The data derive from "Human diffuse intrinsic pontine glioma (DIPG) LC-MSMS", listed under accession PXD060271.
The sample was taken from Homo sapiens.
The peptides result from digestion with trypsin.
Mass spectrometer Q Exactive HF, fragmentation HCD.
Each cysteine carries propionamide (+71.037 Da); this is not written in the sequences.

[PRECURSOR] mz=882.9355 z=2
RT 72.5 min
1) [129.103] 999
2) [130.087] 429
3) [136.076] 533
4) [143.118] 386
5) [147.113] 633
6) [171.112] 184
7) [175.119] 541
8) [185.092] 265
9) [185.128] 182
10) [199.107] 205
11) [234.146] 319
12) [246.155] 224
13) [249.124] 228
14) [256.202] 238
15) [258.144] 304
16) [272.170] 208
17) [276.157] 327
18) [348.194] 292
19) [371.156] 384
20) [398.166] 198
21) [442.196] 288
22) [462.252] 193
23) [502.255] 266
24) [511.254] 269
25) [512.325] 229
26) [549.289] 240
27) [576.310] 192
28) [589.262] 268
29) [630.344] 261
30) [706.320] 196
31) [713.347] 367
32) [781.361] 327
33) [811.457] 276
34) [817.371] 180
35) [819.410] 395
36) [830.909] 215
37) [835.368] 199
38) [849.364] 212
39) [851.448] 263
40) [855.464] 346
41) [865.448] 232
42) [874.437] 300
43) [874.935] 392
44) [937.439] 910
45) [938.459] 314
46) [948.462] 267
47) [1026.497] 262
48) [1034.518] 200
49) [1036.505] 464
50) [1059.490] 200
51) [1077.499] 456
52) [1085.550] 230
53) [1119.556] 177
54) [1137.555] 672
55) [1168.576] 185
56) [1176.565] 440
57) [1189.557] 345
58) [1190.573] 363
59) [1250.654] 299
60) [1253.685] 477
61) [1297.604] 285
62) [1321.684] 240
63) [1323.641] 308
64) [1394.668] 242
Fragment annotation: 147.113 (y1 +K), 276.157 (y2 +E), 462.252 (y4 +SV), 549.289 (y5 +S), 1026.497 (y9), 1189.557 (y10 +Y), 576.310 (b5), 1085.550 (b9), 129.103 (y1-H2O), 130.087 (y1-NH3), 258.144 (y2-H2O), 781.361 (y13-H2O^2), 874.437 (p-NH3^2), 136.076 (immonium Y), 874.935 (p-NH3^2 M+1)
Assignment: KGYNIYFQAMSSVEK
Conf.: 99%
Calculated monoisotopic mass: 1763.8553 Da
Precursor error: +0.7 ppm
Intensity explained: 28%
Bond coverage: 7 of 14
From protein: Receptor-type tyrosine-protein phosphatase kappa (PTPRK, Q15262)
Position in protein: 705-719
Species: Homo sapiens
Measured neutral mass: 1763.856 Da
Stretches of unproven order: K1-I5, F7-A9, S12-V13